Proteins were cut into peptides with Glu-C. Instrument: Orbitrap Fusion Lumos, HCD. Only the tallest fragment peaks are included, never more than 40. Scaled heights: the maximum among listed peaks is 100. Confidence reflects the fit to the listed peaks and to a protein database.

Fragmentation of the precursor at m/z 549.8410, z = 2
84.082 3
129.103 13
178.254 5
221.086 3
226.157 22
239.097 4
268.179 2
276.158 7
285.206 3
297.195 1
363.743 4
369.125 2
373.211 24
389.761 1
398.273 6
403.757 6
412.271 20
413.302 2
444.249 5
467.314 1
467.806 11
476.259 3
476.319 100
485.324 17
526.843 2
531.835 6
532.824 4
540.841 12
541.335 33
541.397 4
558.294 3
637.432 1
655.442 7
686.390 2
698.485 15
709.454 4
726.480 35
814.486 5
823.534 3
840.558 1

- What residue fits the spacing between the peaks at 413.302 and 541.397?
  Gap of 128.095 observed, consistent with residue mass 128.095 for lysine (K).

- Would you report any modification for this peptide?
  Nope.

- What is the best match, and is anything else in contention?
    KRKKNAPKE - 0.99

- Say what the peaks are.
  84.082 -> imm K-NH3; 226.157 -> internal PK; 268.179 -> b2-NH3; 276.158 -> y2; 285.206 -> b2; 297.195 -> internal APK; 363.743 -> b6^2; 373.211 -> y3; 403.757 -> b7-NH3^2; 412.271 -> b7^2; 413.302 -> b3; 444.249 -> y4; 467.314 -> b8-H2O^2; 467.806 -> b8-NH3^2; 476.319 -> b8^2; 540.841 -> parent-H2O^2; 541.335 -> parent-NH3^2; 541.397 -> b4; 558.294 -> y5; 637.432 -> b5-H2O; 655.442 -> b5; 686.390 -> y6; 698.485 -> a6; 709.454 -> b6-NH3; 726.480 -> b6; 814.486 -> y7; 823.534 -> b7

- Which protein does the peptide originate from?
  Protein LLP homolog (LLPH, Q9BRT6), residues 17 to 25.

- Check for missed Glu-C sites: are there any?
  None present.

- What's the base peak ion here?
  You are looking at b8^2 at m/z 476.319, which corresponds to the first 8 residues (KRKKNAPK), charge 2+.

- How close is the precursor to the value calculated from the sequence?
  m/z (calc) = 549.8407; error = +0.5 ppm.